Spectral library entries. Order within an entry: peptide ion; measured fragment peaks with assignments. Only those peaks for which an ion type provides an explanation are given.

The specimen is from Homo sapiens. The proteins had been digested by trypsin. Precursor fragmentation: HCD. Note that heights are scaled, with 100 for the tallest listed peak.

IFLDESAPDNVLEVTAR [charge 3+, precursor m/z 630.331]
120.082	50	imm(F)
175.120	27	y1
183.113	7	int(VT-H2O)
201.124	12	int(VT)
213.088	18	int(PD)
215.139	9	int(LE-CO)
229.120	7	int(LD)
233.166	42	a2
243.134	13	int(LE)
245.077	8	int(DE)
246.157	8	y2
261.161	24	b2
327.132	23	int(PDN)
330.176	6	y3-NH3
347.206	13	y3
376.188	7	int(FLD)
426.200	11	int(PDNV)
446.274	42	y4
557.302	14	y10++
575.318	67	y5
688.402	100	y6
776.381	8	b7
787.475	9	y7
P(correct): 99%

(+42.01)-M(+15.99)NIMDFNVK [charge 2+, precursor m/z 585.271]
120.081	7	imm(F)
129.103	7	y1-H2O
130.087	6	y1-NH3
147.113	9	y1
162.058	11	a1
190.054	100	b1
200.140	40	int(NI-CO)
228.135	6	int(NI)
240.098	7	b2-CH4SO
246.182	6	y2
247.075	3	int(MD)
262.119	8	int(FN)
286.086	4	b2-H2O
304.096	37	b2
343.200	4	y3-NH3
360.224	8	y3
377.144	5	int(DFN)
389.186	10	a3
394.145	3	int(MDF)
417.181	5	b3
476.212	4	int(DFNV)
507.293	19	y4
508.187	6	int(MDFN)
622.320	10	y5
753.360	30	y6
866.449	3	y7
963.465	3	y8-NH3
980.486	6	y8
P(correct): 99%

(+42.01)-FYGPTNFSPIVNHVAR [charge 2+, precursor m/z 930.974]
136.076	35	imm(Y)
175.119	10	y1
246.156	12	y2
256.130	4	int(GPT)
313.150	12	int(PTN)
345.225	10	y3
353.148	21	b2
370.172	9	int(GPTN)
410.173	20	b3
482.283	15	y4
596.327	25	y5
695.394	17	y6
717.880	13	y13-NH3++
726.393	30	y13++
745.894	5	y14-H2O++
746.387	13	y14-NH3++
754.898	21	y14++
827.920	9	y15-NH3++
836.433	16	y15++
869.378	17	b7
905.533	100	y8
922.465	16	precursor-NH3++
992.565	85	y9
1121.633	4	y10-H2O
1139.637	38	y10
1253.671	15	y11
1451.781	19	y13
1508.805	4	y14
P(correct): 99%